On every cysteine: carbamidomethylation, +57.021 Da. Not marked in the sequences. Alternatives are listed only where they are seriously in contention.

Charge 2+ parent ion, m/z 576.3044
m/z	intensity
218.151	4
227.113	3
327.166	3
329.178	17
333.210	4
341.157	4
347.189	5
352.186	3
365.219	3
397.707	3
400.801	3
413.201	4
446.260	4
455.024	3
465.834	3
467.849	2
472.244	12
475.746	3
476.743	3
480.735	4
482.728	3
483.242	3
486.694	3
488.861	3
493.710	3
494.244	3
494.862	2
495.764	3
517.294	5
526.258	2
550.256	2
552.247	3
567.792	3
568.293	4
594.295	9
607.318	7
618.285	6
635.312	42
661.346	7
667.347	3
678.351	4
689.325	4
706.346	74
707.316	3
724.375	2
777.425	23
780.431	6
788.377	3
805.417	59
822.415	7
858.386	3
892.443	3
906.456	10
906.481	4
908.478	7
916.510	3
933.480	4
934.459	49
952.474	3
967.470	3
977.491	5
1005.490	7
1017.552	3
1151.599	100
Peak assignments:
  218.15 y2 +AK
  347.19 y3 +E
  446.26 y4 +V
  517.29 y5 +A
  908.48 y8 +DLY
  472.24 b4
  635.31 b5 +Y
  706.35 b6 +A
  805.42 b7 +V
  934.46 b8 +E
  1005.49 b9 +A
  329.18 y3-H2O
  977.49 y9-H2O
  227.11 b2-NH3
  341.16 b3-H2O
  618.29 b5-NH3
  689.33 b6-NH3
  788.38 b7-NH3
  494.24 b9-H2O^2
  607.32 a5
  678.35 a6
  777.43 a7
  567.79 prec-NH3^2
  1151.60 prec
Possible sequences:
#1 RSDLYAVEAK, probability 99%
Mods: none
Theoretical neutral mass: 1150.5982 Da
Mass error: -3.5 ppm
Backbone bonds with an ion: 7 of 9
Protein match: Omega-amidase NIT2 (NIT2, A0A3Q1N1V2)
Protein positions: 284-293
Organism: Bos taurus
Stretches of unproven order: R1-S2, D3-L4

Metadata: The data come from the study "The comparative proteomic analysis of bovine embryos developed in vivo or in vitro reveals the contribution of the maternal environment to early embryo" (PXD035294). Material from Bos taurus was analysed. Sample details: material: pool of 4 embryos; time: 4-6 cell stage. Digestion enzyme: trypsin. Data were collected on timsTOF.